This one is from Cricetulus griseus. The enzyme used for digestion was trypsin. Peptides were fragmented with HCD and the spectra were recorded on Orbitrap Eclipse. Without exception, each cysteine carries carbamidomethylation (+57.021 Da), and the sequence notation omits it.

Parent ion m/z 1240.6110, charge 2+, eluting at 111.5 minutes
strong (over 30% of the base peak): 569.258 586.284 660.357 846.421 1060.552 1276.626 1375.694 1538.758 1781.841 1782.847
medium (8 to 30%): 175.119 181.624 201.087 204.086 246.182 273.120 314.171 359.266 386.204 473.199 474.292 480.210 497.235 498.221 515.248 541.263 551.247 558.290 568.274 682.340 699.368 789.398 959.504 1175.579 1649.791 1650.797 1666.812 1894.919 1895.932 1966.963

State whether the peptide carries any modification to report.
None to report.

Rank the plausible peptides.
AEISNAIDQYVTDTIGEGEDLVK
Confidence: 99%

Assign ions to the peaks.
y2 (246.182); y3 (359.266); y4 (474.292); y6 (660.357); y7 (789.398); y8 (846.421); y9 (959.504); y10 (1060.552); y11 (1175.579); y12 (1276.626); y13 (1375.694); y14 (1538.758); y15 (1666.812); y16 (1781.841); y17 (1894.919); b2 (201.087); b3 (314.171); b5 (515.248); b6 (586.284); b7 (699.368); y15-17 (1649.791); b5-18 (497.235); b5-17 (498.221); b6-18 (568.274); b6-17 (569.258); b7-17 (682.340); a6 (558.290); internal SNA (273.120); internal ISNA (386.204); y15-17 isotope (1650.797); y16 isotope (1782.847); y17 isotope (1895.932)

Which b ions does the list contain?
b2, b3, b5, b6 and b7.

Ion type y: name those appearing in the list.
y2, y3, y4, y6, y7, y8, y9, y10, y11, y12, y13, y14, y15, y16 and y17.

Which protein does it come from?
Bifunctional purine biosynthesis protein ATIC (Atic, G3I1V4), residues 485 to 507.